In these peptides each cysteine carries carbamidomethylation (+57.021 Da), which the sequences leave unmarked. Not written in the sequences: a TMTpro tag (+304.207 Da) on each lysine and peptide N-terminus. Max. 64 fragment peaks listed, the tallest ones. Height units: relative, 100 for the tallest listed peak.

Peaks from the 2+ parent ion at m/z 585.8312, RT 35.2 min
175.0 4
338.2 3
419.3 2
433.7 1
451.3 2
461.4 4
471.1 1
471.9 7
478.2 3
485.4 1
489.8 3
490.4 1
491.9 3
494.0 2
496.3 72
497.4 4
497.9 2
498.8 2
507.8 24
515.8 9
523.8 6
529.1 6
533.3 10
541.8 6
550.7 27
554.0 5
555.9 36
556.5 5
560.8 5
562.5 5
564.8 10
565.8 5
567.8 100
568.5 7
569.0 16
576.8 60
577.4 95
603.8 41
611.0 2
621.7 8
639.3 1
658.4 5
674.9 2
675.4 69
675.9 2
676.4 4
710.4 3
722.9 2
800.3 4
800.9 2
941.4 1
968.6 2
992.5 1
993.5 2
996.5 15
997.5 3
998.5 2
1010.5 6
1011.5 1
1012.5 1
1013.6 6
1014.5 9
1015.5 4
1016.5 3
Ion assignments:
ion	m/z
y1	175.0
y4	496.3
y6	710.4
b1	461.4
b3	675.4
b6	996.5
y4-H2O	478.2
b3-NH3	658.4
parent-H2O++	576.8
y4 13C	497.4
b6 13C	997.5
ID: RVDYSAR
Est. probability: 0.95
Modified residues: only the fixed ones
Chemical formula: C44[13C]7H84N14[15N]2O15
Calculated mass: 1169.6478 Da
Mass error: +0.1 ppm
Explained intensity: 32%
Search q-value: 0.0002
Protein match: DNA-directed RNA polymerase subunit beta' (rpoC, A0ABY3WDV2)
Position in protein: 421-427
Stretches of unproven order: V2-D3, Y4-A6

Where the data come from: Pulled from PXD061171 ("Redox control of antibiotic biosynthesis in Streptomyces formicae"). This one is from Streptomyces formicae. The protein sample was treated with trypsin for digestion. Measured on Orbitrap Eclipse (CID). The fragment scans are low resolution (about ±0.5 m/z).